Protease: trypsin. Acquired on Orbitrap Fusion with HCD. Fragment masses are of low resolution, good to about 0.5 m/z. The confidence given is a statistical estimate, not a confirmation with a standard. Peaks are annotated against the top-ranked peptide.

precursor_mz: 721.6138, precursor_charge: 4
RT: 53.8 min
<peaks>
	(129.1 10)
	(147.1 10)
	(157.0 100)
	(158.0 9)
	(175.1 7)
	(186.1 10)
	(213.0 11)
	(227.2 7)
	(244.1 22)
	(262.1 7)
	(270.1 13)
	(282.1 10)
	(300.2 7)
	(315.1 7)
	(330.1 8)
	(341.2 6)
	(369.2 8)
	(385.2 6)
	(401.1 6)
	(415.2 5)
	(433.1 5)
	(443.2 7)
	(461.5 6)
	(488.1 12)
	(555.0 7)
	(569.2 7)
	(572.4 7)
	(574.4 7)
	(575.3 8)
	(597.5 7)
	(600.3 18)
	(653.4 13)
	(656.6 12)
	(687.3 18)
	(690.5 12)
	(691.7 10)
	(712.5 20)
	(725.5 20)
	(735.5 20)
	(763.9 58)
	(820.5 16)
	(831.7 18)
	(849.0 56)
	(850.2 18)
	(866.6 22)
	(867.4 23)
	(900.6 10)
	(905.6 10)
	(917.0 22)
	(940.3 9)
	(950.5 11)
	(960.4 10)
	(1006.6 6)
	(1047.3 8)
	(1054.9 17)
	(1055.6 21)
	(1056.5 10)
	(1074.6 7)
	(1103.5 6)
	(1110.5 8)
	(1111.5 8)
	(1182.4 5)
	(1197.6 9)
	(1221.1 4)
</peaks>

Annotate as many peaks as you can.
147.1 is y1; 244.1 is y2; 315.1 is y3; 443.2 is y4; 1197.6 is y11; 656.6 is y12²⁺; 735.5 is y14²⁺; 763.9 is y15²⁺; 820.5 is y16²⁺; 849.0 is y17²⁺; 905.6 is y18²⁺; 1054.9 is y21²⁺; 175.1 is b2; 1074.6 is b11; 1221.1 is b25²⁺; 129.1 is y1-H2O; 227.2 is y2-NH3; 157.0 is b2-H2O; 270.1 is b3-H2O

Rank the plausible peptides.
SSLSASLEPDSLGLGSANSSQDSLHKAPK (very strong)

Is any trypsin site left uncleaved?
The sequence shows 1: after K26.

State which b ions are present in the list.
b2, b11 and b25.